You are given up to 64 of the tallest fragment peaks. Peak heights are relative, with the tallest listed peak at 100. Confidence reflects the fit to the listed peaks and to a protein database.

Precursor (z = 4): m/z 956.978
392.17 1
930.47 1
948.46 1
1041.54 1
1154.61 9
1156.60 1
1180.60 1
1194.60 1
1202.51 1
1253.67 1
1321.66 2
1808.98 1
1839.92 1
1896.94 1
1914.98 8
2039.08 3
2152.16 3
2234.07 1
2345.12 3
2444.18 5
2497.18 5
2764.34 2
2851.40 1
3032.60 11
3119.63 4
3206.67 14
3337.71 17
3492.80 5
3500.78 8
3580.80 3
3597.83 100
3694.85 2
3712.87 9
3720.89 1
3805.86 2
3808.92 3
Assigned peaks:
  1154.61 y10
  1253.67 y11
  1808.98 y15
  2039.08 y17
  2152.16 y18
  3032.60 y25
  3119.63 y26
  3206.67 y27
  3337.71 y28
  3500.78 y29
  3597.83 y30
  1041.54 b26³⁺
  1839.92 b31²⁺
  3580.80 y30-NH3
  3694.85 y31-NH3
  392.17 internal-PYM
Best candidate: INPYMSSPC[Carbamidomethyl]HIEMILTEK[Carbamidomethyl]EQIVPKPEEEVAQK
Conf.: unlikely, 25%
Other possibilities: INPYMSSPC[Carbamidomethyl]HIEMILTEKE[Carbamidomethyl]QIVPKPEEEVAQK, unlikely, 5%

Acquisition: The biological source of the sample is Homo sapiens. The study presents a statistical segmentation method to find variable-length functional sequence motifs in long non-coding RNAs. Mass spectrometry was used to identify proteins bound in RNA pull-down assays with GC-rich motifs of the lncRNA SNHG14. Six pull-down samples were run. Protein digestion was performed with trypsin. MS instrument: Orbitrap Exploris 480. Fragment peaks have been charge-reduced to 1+ wherever their charge could be determined.